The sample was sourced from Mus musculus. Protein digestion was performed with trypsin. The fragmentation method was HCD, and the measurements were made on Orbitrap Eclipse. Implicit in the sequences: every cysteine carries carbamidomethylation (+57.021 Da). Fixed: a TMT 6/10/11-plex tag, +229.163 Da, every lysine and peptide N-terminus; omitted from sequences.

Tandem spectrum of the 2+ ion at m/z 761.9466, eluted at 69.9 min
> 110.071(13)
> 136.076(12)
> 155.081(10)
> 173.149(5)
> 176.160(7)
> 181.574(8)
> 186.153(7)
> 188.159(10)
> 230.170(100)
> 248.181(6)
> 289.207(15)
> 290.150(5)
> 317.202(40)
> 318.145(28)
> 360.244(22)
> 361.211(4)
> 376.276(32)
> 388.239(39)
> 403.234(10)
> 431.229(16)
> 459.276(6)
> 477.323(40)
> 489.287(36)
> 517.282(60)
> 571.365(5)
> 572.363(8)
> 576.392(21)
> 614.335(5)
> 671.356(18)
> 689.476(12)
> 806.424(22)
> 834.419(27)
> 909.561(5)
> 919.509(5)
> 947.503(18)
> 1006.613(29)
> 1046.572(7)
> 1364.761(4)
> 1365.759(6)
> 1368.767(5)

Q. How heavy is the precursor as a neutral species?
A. Evaluating 2 × (m/z − 1.00728) gives 1521.879 Da.

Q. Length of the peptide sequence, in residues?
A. The peptide is 10 residues long.

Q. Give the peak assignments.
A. 376.276 y1 +K, 477.323 y2 +T, 576.392 y3 +V, 689.476 y4 +L, 909.561 y6 +GY, 1006.613 y7 +P, 317.202 b1 +S, 388.239 b2 +A, 517.282 b3 +E, 614.335 b4 +P, 671.356 b5 +G, 834.419 b6 +Y, 947.503 b7 +L, 1046.572 b8 +V, 289.207 a1, 360.244 a2, 489.287 a3, 806.424 a6, 919.509 a7, 155.081 int PG, 318.145 int PGY, 431.229 int PGYL, 136.076 immonium Y, 230.170 whole tag

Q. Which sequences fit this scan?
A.
1. SAEPGYLVTK (prob. 99%)

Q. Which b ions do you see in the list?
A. b1, b2, b3, b4, b5, b6, b7 and b8.

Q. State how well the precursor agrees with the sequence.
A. Error -1.4 ppm vs. calculated m/z 761.9477.

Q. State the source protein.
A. Protocadherin gamma subfamily A, 7 (Pcdhga7, Q6DD96), residues 583 to 592; number of other genes with the same peptide: 7.

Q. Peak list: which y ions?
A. y1, y2, y3, y4, y6 and y7.